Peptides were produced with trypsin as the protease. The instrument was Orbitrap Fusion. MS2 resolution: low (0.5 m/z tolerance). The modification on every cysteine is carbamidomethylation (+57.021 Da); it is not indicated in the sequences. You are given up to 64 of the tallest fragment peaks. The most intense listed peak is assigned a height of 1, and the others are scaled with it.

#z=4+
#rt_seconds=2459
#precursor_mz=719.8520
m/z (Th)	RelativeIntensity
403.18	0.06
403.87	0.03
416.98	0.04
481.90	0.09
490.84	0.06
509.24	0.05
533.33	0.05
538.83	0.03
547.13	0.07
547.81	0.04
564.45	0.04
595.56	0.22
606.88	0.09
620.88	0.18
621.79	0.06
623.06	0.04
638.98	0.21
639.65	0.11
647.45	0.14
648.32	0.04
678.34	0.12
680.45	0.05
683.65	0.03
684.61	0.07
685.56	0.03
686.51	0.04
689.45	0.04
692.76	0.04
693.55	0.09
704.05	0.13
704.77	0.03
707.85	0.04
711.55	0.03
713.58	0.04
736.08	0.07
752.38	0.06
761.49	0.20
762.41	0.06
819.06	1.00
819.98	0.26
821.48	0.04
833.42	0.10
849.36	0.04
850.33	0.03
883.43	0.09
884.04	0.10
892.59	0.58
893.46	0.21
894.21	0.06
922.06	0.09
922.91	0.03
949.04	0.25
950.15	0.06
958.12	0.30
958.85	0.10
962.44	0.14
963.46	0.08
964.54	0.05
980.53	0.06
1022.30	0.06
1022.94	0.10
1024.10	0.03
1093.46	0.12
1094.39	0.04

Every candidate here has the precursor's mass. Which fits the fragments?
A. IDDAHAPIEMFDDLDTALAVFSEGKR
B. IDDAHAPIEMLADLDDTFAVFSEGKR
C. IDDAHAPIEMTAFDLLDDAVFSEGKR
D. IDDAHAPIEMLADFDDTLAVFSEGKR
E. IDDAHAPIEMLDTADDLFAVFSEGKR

Option A.

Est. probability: 99%
Labelled peaks: 819.06 is y15²⁺, 892.59 is y16²⁺, 958.12 is y17²⁺, 949.04 is y17-H2O²⁺, 595.56 is y16³⁺, 761.49 is y14²⁺, 620.88 is b11²⁺, 962.44 is b9, 647.45 is y12²⁺, 704.05 is y13²⁺, 1093.46 is b10, 678.34 is b12²⁺, 833.42 is b8, 1022.94 is y18²⁺, 922.06 is y25³⁺, 883.43 is y16-H2O²⁺ or y24³⁺, 481.90 is b9²⁺, 963.46 is b9 13C, 1094.39 is b10 13C